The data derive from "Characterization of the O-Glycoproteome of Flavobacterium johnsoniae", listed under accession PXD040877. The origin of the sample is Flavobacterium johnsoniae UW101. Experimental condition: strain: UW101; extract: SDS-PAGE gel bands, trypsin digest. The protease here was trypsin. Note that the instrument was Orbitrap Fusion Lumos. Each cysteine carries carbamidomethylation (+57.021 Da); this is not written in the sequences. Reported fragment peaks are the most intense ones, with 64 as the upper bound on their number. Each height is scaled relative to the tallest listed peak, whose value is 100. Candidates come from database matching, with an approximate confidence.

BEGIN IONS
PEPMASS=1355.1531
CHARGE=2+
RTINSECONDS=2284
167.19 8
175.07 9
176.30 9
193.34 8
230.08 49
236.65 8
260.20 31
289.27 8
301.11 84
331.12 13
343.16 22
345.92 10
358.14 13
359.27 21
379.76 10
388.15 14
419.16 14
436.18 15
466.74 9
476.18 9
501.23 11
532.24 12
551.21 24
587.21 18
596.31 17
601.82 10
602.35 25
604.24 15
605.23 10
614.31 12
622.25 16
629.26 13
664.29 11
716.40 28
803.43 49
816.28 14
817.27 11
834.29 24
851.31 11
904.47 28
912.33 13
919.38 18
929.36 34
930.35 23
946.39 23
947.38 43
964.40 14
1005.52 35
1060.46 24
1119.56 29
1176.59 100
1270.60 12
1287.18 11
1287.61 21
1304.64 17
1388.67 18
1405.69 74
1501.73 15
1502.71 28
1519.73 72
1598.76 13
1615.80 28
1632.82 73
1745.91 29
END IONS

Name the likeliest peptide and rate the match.
DNAYGTNDLILNTQGNTTSNNEVLK, high

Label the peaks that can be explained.
260.20 y2
359.27 y3
602.35 y5
716.40 y6
803.43 y7
904.47 y8
1005.52 y9
1119.56 y10
1176.59 y11
1304.64 y12
1405.69 y13
1519.73 y14
1632.82 y15
1745.91 y16
230.08 b2
301.11 b3
622.25 b6
964.40 b9
1287.61 y12-NH3
1388.67 y13-NH3
1501.73 y14-H2O
1502.71 y14-NH3
1615.80 y15-NH3
604.24 b6-H2O
834.29 b8-NH3
946.39 b9-H2O
947.38 b9-NH3
1060.46 b10-NH3
331.12 int. TND
343.16 int. NDL
358.14 int. NNE
388.15 int. GTND
436.18 int. YGTN

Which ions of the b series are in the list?
b2, b3, b6 and b9.

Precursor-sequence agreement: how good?
Against the calculated m/z of 1355.1517, the error is +1.0 ppm.

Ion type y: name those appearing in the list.
y2, y3, y5, y6, y7, y8, y9, y10, y11, y12, y13, y14, y15 and y16.